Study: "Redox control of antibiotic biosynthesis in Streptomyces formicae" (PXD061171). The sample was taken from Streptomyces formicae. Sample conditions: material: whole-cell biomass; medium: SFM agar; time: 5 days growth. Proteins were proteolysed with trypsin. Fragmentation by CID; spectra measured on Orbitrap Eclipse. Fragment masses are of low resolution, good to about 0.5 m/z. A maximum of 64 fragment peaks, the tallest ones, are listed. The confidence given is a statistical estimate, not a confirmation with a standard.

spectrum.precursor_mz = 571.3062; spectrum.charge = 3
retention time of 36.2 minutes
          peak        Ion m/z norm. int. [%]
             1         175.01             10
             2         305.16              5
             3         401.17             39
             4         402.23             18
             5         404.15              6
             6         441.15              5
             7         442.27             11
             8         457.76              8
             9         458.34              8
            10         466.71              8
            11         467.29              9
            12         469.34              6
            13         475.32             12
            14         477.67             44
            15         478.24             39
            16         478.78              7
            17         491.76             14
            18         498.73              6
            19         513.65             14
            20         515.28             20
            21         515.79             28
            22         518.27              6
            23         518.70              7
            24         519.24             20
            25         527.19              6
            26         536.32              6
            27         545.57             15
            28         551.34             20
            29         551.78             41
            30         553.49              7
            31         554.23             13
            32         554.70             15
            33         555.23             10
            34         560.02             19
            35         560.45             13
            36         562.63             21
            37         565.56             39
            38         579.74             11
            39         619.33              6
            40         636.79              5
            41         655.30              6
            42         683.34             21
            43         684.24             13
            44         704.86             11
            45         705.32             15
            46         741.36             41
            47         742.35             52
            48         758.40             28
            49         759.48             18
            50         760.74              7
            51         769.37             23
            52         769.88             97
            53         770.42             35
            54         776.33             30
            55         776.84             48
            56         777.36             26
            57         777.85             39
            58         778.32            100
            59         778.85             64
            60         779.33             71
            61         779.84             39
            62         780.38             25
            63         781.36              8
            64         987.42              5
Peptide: (tmtpro)-VAPADRDEIHER (firm)
Modified residues: a TMTpro tag on the N-terminus; Calculated monoisotopic mass: 1710.8974 Da; Intensity explained: 26%; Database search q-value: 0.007; Protein match: Phosphate acetyltransferase (KY5_5551c, A0A291QFT0); Protein's organism: Streptomyces formicae; Measured neutral mass: 1710.897 Da
Marked peaks:
* 175.01 = y1
* 441.15 = y3
* 554.23 = y4
* 683.34 = y5
* 477.67 = y7^2
* 619.33 = y10^2
* 404.15 = b1
* 475.32 = b2
* 758.40 = b5
* 457.76 = b6^2
* 515.28 = b7^2
* 579.74 = b8^2
* 705.32 = b10^2
* 769.88 = b11^2
* 513.65 = b11^3
* 536.32 = y4-H2O
* 565.56 = prec-H2O^3
* 759.48 = b5 isotope